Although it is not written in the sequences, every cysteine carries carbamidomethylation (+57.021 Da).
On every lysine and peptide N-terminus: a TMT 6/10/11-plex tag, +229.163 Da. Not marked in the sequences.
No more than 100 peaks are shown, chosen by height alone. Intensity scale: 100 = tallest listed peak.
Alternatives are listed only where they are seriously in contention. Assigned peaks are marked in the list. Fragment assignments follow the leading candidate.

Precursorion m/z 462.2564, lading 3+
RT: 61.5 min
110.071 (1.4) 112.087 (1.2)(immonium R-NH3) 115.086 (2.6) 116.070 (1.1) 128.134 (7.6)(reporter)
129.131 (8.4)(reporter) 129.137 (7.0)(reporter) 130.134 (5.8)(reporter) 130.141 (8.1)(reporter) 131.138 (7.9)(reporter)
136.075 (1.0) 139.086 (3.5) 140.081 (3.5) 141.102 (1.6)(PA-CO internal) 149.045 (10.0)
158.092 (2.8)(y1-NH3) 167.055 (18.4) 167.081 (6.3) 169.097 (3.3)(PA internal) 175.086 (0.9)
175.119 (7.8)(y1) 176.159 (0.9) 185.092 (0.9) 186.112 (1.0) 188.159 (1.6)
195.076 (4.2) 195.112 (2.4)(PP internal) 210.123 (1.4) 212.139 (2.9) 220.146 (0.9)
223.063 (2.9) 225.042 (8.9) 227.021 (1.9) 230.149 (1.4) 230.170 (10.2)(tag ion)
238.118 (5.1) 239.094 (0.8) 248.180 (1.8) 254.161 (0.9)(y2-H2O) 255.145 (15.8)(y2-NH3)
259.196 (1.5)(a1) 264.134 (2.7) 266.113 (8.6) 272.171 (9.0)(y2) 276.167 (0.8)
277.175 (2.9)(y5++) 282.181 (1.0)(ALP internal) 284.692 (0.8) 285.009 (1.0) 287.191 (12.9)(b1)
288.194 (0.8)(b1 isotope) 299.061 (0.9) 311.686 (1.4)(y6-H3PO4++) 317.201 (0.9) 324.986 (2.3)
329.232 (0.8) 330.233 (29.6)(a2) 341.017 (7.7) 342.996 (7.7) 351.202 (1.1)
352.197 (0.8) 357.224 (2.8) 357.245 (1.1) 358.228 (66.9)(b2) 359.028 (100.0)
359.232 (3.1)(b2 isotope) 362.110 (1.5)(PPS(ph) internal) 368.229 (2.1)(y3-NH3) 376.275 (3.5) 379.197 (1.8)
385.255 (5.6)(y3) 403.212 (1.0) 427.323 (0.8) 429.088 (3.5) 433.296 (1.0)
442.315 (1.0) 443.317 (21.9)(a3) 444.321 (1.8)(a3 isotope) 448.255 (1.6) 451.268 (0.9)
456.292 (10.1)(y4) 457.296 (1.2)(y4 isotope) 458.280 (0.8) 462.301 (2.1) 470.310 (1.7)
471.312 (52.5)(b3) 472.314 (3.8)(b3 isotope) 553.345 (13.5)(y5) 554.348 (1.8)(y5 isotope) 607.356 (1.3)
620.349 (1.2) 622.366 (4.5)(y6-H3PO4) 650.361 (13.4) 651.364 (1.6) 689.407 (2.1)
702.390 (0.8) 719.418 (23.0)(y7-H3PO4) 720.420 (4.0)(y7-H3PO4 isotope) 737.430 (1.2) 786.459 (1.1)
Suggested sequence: GALPPS(ph)PALPR (0.99)
Modifications: phosphorylation on S6; Chemical formula: C57[13C]4H103N15[15N]O18P; Calculated mass: 1383.7478 Da; Matched intensity: 58%; Cleavages seen: 8 of 10; From protein: Synaptopodin (SYNPO, Q8N3V7); Protein's organism: Homo sapiens

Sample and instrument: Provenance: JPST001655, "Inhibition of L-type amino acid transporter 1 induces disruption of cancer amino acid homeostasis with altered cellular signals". The material is from Homo sapiens. Recorded for this sample: material: biliary tract cancer cells; strain: KKU-100; time: 30 min; extract: Fe(III)-IMAC phosphopeptide enrichment. Digestion: trypsin. Data acquired on Q Exactive.